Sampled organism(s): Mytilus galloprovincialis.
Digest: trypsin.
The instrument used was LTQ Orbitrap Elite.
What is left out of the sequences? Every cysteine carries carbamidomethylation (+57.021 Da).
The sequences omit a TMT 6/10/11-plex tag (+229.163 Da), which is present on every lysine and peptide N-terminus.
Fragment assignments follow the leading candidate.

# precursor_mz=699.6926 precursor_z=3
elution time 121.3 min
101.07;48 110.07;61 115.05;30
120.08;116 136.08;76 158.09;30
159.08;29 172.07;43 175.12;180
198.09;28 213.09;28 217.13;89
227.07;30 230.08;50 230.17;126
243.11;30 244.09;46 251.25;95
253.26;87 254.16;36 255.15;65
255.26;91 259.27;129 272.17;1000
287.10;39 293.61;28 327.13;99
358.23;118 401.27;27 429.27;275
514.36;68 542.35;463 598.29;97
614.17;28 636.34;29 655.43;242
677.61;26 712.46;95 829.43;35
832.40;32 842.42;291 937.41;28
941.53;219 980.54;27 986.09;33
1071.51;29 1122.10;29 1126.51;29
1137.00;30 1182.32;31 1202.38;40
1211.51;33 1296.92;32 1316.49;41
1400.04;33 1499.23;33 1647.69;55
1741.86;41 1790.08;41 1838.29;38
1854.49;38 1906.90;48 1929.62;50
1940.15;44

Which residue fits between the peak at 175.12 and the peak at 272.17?
They sit 97.05 apart, and that matches proline (P) (residue mass 97.05).

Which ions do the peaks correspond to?
- y1 +R, 175.12
- y2 +P, 272.17
- y5 +PND, 598.29
- y7 +PF, 842.42
- b1 +Q, 358.23
- b2 +A, 429.27
- b3 +L, 542.35
- b4 +L, 655.43
- b5 +G, 712.46
- b8 +GGD, 941.53
- y1-NH3, 158.09
- y2-H2O, 254.16
- y2-NH3, 255.15
- a2, 401.27
- a3, 514.36
- int GG, 115.05
- int GGG, 172.07
- int DP, 213.09
- int ND, 230.08
- int QD, 244.09
- int GGGD, 287.10
- int PND, 327.13
- imm(Q), 101.07
- imm(F), 120.08
- tag ion, 230.17

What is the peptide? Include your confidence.
QALLGGGDAQDPFPNDPR - confident